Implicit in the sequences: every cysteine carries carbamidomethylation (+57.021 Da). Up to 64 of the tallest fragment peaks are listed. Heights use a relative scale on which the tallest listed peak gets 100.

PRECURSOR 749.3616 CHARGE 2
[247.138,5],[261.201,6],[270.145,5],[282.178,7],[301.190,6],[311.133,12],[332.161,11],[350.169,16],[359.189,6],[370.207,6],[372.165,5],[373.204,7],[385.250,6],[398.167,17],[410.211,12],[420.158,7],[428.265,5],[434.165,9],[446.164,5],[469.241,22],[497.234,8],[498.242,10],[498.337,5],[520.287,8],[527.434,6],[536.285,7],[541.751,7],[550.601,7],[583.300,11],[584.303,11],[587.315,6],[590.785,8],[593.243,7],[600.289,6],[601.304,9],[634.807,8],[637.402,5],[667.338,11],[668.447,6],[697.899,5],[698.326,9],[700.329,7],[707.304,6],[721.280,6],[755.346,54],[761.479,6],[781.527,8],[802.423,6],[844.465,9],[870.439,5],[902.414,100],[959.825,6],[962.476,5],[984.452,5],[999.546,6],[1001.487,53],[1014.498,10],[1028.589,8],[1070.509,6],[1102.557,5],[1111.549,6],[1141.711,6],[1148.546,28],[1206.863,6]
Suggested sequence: VSYFVFGDFNFR
How sure: firm
Molecular formula: C74H96N16O18
Monoisotopic mass: 1496.7089 Da
Mass error: -0.1 ppm
Bond coverage: 6 of 11
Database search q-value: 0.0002
Source protein: Inositol polyphosphate-5-phosphatase A (Inpp5a, Q7TNC9)
Position in protein: 225-236
Residues the ladder does not order: V1-Y3, F9-R12
Ion assignments: 583.30 = y4; 698.33 = y5; 755.35 = y6; 902.41 = y7; 1001.49 = y8; 1148.55 = y9; 350.17 = b3; 497.23 = b4; 984.45 = y8-NH3; 332.16 = b3-H2O; 469.24 = a4; 434.17 = int. GDFN

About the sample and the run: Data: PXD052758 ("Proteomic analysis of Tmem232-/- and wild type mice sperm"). Source species: Mus musculus. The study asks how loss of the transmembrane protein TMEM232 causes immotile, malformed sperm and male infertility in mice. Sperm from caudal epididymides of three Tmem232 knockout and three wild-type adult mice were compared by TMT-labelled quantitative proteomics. Digestion enzyme: trypsin. The experiment used timsTOF Pro as its mass spectrometer. Note that fragments of known charge are reported as if singly charged.